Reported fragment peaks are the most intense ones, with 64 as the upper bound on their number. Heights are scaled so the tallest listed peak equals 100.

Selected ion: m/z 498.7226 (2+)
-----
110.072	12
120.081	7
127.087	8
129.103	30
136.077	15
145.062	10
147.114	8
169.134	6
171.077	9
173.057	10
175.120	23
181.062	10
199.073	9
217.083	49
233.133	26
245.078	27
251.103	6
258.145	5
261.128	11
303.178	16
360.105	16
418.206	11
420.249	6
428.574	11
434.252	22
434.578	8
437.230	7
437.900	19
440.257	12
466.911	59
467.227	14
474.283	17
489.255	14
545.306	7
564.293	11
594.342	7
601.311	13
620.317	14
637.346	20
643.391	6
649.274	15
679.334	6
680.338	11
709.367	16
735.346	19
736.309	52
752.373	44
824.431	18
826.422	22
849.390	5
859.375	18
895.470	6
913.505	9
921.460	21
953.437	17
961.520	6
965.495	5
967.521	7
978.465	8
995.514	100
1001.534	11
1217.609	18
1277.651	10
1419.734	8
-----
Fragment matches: y1 (175.120); y2 (303.178); y3 (474.283); y4 (637.346); y5 (752.373); b2 (245.078); b3 (360.105); y4-17 (620.317); y5-17 (735.346); a2 (217.083); immonium Y (136.077)
Interpretation: DEDYK(+43.01)QR 90%
Chemical formula: C40H61N13O17
Calculated monoisotopic mass: 995.4308 Da
Share of listed intensity explained: 25%
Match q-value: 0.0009
Precursor neutral mass: 995.431 Da

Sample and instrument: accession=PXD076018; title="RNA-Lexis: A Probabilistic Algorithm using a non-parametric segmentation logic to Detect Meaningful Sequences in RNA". Taxonomy: Homo sapiens. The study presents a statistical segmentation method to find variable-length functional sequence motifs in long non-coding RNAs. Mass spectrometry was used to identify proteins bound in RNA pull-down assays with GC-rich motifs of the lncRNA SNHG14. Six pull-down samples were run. enzyme=trypsin. Measured on Orbitrap Exploris 480. The peak lists were processed by MaxQuant, which moves fragments of known charge to their 1+ m/z.